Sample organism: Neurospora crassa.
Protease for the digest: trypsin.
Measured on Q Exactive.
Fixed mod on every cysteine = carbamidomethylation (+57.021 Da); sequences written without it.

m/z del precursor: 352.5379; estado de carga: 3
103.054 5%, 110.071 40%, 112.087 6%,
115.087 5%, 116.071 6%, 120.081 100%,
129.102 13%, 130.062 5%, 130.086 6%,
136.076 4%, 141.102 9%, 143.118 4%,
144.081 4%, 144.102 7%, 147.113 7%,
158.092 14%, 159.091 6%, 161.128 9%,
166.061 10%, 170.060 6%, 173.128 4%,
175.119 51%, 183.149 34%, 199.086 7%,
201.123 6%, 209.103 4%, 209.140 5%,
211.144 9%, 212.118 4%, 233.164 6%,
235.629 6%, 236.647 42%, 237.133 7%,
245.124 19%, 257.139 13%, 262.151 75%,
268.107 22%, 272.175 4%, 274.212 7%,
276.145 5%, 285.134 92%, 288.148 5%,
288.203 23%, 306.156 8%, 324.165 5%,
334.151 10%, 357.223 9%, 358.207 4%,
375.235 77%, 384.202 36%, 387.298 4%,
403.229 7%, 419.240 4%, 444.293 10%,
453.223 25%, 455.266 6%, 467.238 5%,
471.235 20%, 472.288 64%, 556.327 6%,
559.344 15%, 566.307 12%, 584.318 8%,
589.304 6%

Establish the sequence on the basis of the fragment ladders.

Precursor m/z 352.5379 at 3+ works out to 1054.592 Da neutral mass.

y ions: C-terminus first, starting mass water plus a proton (19.018):
y1 175.119: +156.101 = R
y2 262.151: +87.032 = S
y3 375.235: +113.084 = L/I
y4 472.288: +97.053 = P
From the last y ion to the whole peptide (MH+): 583.31 = residues not identified by this step

b ladder (N-terminus first), start = proton (1.007):
b2 285.134: +284.127 = a gap that may be F + H (this step gives no order)
b3 384.202: +99.068 = V
b4 471.235: +87.033 = S
b5 584.318: +113.083 = L/I

These singly charged ions give only part of the sequence: (284.127 Da)VSLPLSR. Read L as L or I.

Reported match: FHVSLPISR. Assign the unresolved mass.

FH accounts for the 284.127 gap (calc. 284.127).
Total: 1054.592 Da calculated, 1054.592 Da from the precursor.

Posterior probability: 99%
Fragment assignments: Imm-H 110.071 | Imm-R-NH3 112.087 | Imm-F 120.081 | y1-NH3 158.092 | int SL-CO 173.128 | y1 175.119 | int LP-CO 183.149 | int SL 201.123 | int HV-CO 209.140 | int LP 211.144 | y4 2+ 236.647 | int HV 237.133 | y2-NH3 245.124 | a2 257.139 | y2 262.151 | b2 285.134 | int HVS-H2O 306.156 | int HVS 324.165 | y3-H2O 357.223 | y3-NH3 358.207 | y3 375.235 | b3 384.202 | b4-H2O 453.223 | y4-NH3 455.266 | b4 471.235 | y4 472.288 | a5 556.327 | b5-H2O 566.307 | b5 584.318